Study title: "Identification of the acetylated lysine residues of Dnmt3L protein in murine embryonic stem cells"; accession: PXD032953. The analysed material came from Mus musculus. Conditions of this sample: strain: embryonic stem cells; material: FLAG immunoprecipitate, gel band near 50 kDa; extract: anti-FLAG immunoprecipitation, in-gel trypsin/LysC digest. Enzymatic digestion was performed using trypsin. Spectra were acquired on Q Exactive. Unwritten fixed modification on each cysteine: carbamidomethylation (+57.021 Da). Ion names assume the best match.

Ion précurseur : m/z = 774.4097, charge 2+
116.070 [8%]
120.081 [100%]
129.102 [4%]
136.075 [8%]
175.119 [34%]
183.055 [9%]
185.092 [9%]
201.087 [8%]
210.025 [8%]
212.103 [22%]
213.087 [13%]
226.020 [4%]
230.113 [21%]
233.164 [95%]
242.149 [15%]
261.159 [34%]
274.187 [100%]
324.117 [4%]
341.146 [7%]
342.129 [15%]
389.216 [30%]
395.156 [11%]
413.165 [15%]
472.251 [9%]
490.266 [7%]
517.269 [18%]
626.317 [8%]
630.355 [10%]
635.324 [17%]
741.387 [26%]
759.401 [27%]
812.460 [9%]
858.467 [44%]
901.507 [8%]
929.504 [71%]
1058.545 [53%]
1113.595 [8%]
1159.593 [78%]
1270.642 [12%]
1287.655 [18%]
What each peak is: 120.081 is Imm-F, 175.119 is y1, 201.087 is int(EA), 212.103 is int(QT-H2O), 230.113 is int(QT), 233.164 is a2, 242.149 is int(LQ), 261.159 is b2, 274.187 is y2, 389.216 is b3, 472.251 is b4-H2O, 490.266 is b4, 517.269 is y4, 630.355 is y5, 635.324 is y11-H2O^2, 741.387 is y6-H2O, 759.401 is y6, 858.467 is y7, 929.504 is y8, 1058.545 is y9, 1159.593 is b10, 1287.655 is y11
ID: FLQTEAVT(+27.99)LQDVR
Match confidence: strong, 90%
Molecular formula: C68H110N18O23
Calculated monoisotopic mass: 1546.7991 Da
Precursor mass error: +3.7 ppm
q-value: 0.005
Protein match: DNA (cytosine-5)-methyltransferase 3-like (Dnmt3l, Q9CWR8)
Stretches of unproven order: F1-L2